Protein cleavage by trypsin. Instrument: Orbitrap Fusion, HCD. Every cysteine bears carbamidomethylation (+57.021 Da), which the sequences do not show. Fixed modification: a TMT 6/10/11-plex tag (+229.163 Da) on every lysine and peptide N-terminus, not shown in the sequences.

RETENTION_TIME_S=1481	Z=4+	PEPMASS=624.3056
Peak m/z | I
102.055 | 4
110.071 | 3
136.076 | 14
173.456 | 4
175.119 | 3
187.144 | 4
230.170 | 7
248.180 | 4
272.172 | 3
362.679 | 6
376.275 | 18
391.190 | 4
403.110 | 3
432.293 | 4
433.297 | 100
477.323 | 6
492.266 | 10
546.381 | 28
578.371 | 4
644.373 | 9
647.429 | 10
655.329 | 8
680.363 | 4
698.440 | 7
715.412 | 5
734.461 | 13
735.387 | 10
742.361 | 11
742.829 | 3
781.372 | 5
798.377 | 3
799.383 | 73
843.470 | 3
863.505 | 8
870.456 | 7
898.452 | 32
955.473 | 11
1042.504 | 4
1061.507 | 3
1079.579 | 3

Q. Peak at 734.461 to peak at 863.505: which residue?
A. The gap comes to 129.044. The residue that fits is glutamate (E), residue mass 129.043.

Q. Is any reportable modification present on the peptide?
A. No, nothing to report.

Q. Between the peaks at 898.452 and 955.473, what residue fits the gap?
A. It works out to 57.021, which fits glycine (G) (residue mass 57.021).

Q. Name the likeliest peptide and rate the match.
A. FDYSGVGSSDGNSEESTLGK
Posterior probability: 99%

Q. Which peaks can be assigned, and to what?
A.
y2: 433.297
b5: 799.383
b6: 898.452
y3: 546.381
y1: 376.275
imm(Y): 136.076
y5: 734.461
b4: 742.361
b7: 955.473
b2: 492.266
y4: 647.429
b3: 655.329
y6: 863.505
a6: 870.456
tag ion: 230.170
b5-H2O: 781.372
imm(E): 102.055
b8: 1042.504
y8: 1079.579

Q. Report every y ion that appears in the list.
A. y1, y2, y3, y4, y5, y6 and y8.

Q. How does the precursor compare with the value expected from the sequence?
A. Computed m/z 624.3051, giving +0.8 ppm error.

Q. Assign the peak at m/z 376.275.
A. That peak, m/z 376.275, is y1: the last residue (K), charge 1+.

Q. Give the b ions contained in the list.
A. b2, b3, b4, b5, b6, b7 and b8.